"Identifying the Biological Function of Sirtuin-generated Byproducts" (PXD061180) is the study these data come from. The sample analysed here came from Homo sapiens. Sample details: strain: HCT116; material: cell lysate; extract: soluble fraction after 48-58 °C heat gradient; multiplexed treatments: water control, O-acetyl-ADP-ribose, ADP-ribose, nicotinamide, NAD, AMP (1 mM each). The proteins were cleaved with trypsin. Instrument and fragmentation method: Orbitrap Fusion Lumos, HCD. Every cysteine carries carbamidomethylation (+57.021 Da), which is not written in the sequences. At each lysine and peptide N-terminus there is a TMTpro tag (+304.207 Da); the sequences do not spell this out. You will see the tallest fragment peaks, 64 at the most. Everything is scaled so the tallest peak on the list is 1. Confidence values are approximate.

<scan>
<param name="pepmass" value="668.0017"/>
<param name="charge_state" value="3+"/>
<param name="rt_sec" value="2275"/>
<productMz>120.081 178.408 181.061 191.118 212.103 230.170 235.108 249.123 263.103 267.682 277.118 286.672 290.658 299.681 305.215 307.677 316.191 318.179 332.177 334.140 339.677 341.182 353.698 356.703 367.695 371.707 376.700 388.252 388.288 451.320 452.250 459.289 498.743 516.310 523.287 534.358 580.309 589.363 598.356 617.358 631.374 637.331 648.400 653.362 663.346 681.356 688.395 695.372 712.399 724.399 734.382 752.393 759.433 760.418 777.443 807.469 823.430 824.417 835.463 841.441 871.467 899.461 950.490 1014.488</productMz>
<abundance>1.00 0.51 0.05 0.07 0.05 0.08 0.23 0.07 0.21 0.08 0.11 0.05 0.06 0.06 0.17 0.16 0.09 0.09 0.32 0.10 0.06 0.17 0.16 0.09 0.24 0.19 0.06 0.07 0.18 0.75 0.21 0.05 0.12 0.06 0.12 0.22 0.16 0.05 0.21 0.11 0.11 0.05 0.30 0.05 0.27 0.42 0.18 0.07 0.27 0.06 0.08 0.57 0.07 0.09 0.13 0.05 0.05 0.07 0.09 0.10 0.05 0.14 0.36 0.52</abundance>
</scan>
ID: M[Oxidation]AGTAFDFENM[Oxidation]K, 0.99
Mods: oxidation on M1 and oxidation on M11
Chemical formula: C75[13C]14H138N16[15N]4O27S2
Precursor error: -0.0 ppm
Share of listed intensity explained: 71%
Observed mass: 2000.983 Da
Order taken from the database: none
Fragment annotation: 120.081: immonium F, 235.108: int FD-CO, 249.123: int FE-CO, 263.103: int FD, 267.682: y2-CH4SO++, 277.118: int FE, 299.681: y2++, 305.215: tag ion, 334.140: int AFD, 356.703: y3++, 451.320: y1, 452.250: b1, 459.289: b2-CH4SO, 516.310: b3-CH4SO, 523.287: b2, 534.358: y2-CH4SO, 580.309: b3, 598.356: y2, 617.358: b4-CH4SO, 648.400: y3-CH4SO, 653.362: a4, 663.346: b4-H2O, 681.356: b4, 688.395: b5-CH4SO, 695.372: y3-NH3, 712.399: y3, 724.399: a5, 734.382: b5-H2O, 752.393: b5, 777.443: y4-CH4SO, 823.430: y4-H2O, 824.417: y4-NH3, 835.463: b6-CH4SO, 841.441: y4, 871.467: a6, 899.461: b6, 950.490: b7-CH4SO, 1014.488: b7